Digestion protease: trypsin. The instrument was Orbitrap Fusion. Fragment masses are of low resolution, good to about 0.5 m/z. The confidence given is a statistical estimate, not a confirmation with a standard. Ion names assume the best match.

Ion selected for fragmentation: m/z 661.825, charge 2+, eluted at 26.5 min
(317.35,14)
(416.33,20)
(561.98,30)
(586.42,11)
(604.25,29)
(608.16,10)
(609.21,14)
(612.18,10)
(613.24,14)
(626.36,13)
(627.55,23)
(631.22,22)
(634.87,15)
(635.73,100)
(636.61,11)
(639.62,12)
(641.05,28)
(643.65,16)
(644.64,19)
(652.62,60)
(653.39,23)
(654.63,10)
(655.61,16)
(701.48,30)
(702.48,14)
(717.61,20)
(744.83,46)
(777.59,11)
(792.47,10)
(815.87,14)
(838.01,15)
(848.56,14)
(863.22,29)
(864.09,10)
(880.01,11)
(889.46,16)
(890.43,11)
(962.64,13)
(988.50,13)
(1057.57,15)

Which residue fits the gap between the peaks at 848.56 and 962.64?
A difference of 114.08 is observed; it matches asparagine (N), residue mass 114.04.

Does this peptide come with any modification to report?
Yes, list carbamidomethylation on C3.

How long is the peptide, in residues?
A total of 12 residues.

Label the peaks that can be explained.
317.35  y3 +AVK
416.33  y4 +V
586.42  y6 +AV
701.48  y7 +D
848.56  y8 +F
962.64  y9 +N
561.98  y10²⁺ +C(+57.02)
604.25  b5-H2O
889.46  b8-H2O
988.50  b9-H2O
652.62  parent-H2O²⁺
702.48  y7 M+1
890.43  b8-H2O M+1

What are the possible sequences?
1) EAC(+57.02)NFDAVVAVK, 0.99

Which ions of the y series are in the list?
y3, y4, y6, y7, y8, y9 and y10.